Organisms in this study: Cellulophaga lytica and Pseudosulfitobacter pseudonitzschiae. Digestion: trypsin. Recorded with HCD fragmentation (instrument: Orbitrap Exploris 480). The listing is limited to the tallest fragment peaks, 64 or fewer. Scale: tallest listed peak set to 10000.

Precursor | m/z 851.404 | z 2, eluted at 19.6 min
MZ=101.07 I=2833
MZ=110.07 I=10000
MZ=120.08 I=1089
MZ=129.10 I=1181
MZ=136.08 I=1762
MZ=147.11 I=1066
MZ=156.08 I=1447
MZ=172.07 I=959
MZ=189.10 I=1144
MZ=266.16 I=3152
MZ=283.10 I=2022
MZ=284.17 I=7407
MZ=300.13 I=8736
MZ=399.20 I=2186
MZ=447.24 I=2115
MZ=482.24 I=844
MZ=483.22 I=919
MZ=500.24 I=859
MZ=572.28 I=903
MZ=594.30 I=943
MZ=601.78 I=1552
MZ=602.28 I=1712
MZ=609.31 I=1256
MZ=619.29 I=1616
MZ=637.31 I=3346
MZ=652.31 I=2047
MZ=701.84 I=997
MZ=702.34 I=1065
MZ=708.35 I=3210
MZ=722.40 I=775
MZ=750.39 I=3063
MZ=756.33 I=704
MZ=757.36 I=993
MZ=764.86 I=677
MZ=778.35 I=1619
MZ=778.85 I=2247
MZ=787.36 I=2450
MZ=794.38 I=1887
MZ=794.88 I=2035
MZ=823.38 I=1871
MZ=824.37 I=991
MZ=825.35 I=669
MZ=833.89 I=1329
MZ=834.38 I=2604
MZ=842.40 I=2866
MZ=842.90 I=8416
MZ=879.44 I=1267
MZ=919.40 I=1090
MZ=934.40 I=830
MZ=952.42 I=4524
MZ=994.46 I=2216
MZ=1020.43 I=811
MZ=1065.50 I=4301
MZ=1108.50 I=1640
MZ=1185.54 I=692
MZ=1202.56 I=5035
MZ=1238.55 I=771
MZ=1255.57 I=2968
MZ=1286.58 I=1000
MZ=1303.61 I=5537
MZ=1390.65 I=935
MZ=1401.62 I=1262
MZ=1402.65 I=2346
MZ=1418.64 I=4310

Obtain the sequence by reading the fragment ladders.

Precursor: m/z 851.404; charge: 2+; neutral mass: 1700.793 Da.

y ions, from the C-terminus, starting at water plus a proton (19.018):
y1 147.11: +128.09 = K
y2 284.17: +137.06 = H
y3 447.24: +163.07 = Y
y4 594.30: +147.06 = F
y5 708.35: +114.05 = N
y6 823.38: +115.03 = D
y7 952.42: +129.04 = E
y8 1065.50: +113.08 = L/I
y9 1202.56: +137.06 = H
y10 1303.61: +101.05 = T
Subtract the last y ion from the whole peptide (MH+): 398.19 = a gap, not read here

b series from the N-terminal end, starting value H+ (1.007):
b2 172.07: +171.06 = a gap consistent with G + N
b3 300.13: +128.06 = Q
b4 399.20: +99.07 = V
b5 500.24: +101.04 = T
b6 637.31: +137.07 = H
b7 750.39: +113.08 = L/I
b8 879.44: +129.05 = E
b9 994.46: +115.02 = D
b10 1108.50: +114.04 = N
b11 1255.57: +147.07 = F
b12 1418.64: +163.07 = Y
From: last b ion; to: whole peptide (MH+ - H2O); difference: 265.15 = a gap consistent with H + K

Result: (171.06 Da)QVTHLEDNFYHK, incomplete where a mass is shown. Each L may be isoleucine.

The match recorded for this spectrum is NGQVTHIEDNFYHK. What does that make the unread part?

- NG: calculated 171.064, observed 171.06
The whole peptide comes to 1700.791 Da, against 1700.793 measured.

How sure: 0.99
What each peak is:
- 101.07: imm. Q
- 110.07: imm. H
- 120.08: imm. F
- 129.10: y1-H2O
- 136.08: imm. Y
- 147.11: y1
- 172.07: b2
- 266.16: y2-H2O
- 283.10: b3-NH3
- 284.17: y2
- 300.13: b3
- 399.20: b4
- 447.24: y3
- 482.24: b5-H2O
- 483.22: b5-NH3
- 500.24: b5
- 594.30: y4
- 601.78: y9 2+
- 609.31: a6
- 619.29: b6-H2O
- 637.31: b6
- 652.31: y10 2+
- 701.84: y11 2+
- 702.34: y11 2+ isotope
- 708.35: y5
- 722.40: a7
- 750.39: b7
- 757.36: y12-NH3 2+
- 778.35: b13 2+
- 778.85: b13 2+ isotope
- 794.38: y13 2+
- 794.88: y13 2+ isotope
- 823.38: y6
- 842.40: parent-H2O 2+
- 842.90: parent-NH3 2+
- 879.44: b8
- 934.40: y7-H2O
- 952.42: y7
- 994.46: b9
- 1065.50: y8
- 1108.50: b10
- 1185.54: y9-NH3
- 1202.56: y9
- 1238.55: b11-NH3
- 1255.57: b11
- 1286.58: y10-NH3
- 1303.61: y10
- 1390.65: a12
- 1401.62: b12-NH3
- 1418.64: b12